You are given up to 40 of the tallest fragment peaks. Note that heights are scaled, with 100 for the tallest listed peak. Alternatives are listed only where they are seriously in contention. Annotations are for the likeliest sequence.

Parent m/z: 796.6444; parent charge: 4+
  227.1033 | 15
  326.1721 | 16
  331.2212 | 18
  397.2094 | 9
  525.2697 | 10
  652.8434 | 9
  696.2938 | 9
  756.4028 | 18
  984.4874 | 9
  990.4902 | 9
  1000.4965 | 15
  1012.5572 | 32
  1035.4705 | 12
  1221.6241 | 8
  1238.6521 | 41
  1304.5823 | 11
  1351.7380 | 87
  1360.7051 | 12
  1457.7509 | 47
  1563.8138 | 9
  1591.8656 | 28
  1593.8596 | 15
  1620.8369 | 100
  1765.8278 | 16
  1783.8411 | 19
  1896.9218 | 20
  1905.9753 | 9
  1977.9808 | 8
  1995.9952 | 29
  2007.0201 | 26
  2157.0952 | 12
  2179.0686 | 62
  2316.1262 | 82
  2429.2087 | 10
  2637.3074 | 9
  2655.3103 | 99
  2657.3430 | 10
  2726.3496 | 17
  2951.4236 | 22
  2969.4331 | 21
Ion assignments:
331.2212: y2
1012.5572: y8
1238.6521: y10
1351.7380: y11
1563.8138: y13
1620.8369: y14
1905.9753: y17
2007.0201: y18
2179.0686: y20
2316.1262: y21
2429.2087: y22
2655.3103: y24
2726.3496: y25
2969.4331: y27
990.4902: y27+++
1221.6241: y10-NH3
2637.3074: y24-H2O
2951.4236: y27-H2O
326.1721: b3-H2O
227.1033: int(PE)
Assignment: TIENAPEIHGDTGLDGPDLPEPNIELDRR (99%)
Mods: none
Formula: C135H215N39O50
Theoretical neutral mass: 3182.5480 Da
Mass error: +0.2 ppm
Intensity explained: 69%
Backbone bonds with an ion: 14 of 28
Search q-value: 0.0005
Protein match: Pyrimidine-specific ribonucleoside hydrolase RihB (rihB, A0ABY3ZC88)
Taxon: Streptomyces rimosus

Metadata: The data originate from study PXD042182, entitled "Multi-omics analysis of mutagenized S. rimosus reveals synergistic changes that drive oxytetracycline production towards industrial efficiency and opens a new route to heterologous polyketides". Species: Streptomyces rimosus subsp. rimosus. The sample: material: cells. Protease: trypsin. The instrument was Q Exactive HF. These are deconvoluted peaks, so an ion of higher charge, the precursor included, can appear at its 1+ m/z.